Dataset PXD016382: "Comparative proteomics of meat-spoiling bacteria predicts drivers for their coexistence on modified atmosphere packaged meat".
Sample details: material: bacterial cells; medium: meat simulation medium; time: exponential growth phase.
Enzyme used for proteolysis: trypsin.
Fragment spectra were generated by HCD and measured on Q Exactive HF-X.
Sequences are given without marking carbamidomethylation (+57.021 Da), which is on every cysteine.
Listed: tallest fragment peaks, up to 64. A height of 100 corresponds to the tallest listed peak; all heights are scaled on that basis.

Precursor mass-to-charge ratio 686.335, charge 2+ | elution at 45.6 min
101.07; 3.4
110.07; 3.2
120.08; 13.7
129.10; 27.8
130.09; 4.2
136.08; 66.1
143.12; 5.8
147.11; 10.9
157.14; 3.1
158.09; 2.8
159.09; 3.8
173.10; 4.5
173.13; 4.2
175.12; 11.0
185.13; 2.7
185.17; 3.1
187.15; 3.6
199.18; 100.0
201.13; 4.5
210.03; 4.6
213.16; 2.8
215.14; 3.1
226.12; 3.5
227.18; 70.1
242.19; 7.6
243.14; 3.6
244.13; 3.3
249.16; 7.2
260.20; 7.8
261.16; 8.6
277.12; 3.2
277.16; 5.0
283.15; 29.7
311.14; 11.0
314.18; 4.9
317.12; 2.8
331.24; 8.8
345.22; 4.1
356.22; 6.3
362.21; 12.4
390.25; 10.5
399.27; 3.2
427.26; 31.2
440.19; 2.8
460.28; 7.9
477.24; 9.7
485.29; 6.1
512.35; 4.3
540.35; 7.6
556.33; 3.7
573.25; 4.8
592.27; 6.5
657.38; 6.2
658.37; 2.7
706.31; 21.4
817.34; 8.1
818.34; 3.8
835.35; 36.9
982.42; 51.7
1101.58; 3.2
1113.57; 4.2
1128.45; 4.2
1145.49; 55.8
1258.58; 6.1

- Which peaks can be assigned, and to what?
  {"y1 +K": 147.11, "y2 +N": 261.16, "y3 +T": 362.21, "y4 +D": 477.24, "y5 +D": 592.27, "y6 +N": 706.31, "y7 +E": 835.35, "y8 +F": 982.42, "y9 +Y": 1145.49, "y9++": 573.25, "y10 +L": 1258.58, "b2 +LL": 227.18, "b3 +Y": 390.25, "y1-H2O": 129.10, "y1-NH3": 130.09, "y2-NH3": 244.13, "y7-H2O": 817.34, "y7-NH3": 818.34, "y9-NH3": 1128.45, "a2": 199.18, "internal LY-CO": 249.16, "internal FE": 277.12, "internal LY": 277.16, "internal YF-CO": 283.15, "internal YF": 311.14, "internal YFE": 440.19, "Imm-F": 120.08, "Imm-Y": 136.08}

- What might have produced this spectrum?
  {"LLYFENDDTNK": "99%"}

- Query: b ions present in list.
  b2 and b3.

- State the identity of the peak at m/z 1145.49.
  The ion observed at m/z 1145.49 is y9. It represents the last 9 residues (YFENDDTNK), charge 1+.

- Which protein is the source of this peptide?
  Peptidase M16 (CNY62_03405, A0A1D2KBB4, Brochothrix thermosphacta), residues 40 to 50; the same sequence is also encoded elsewhere (other genes: 1).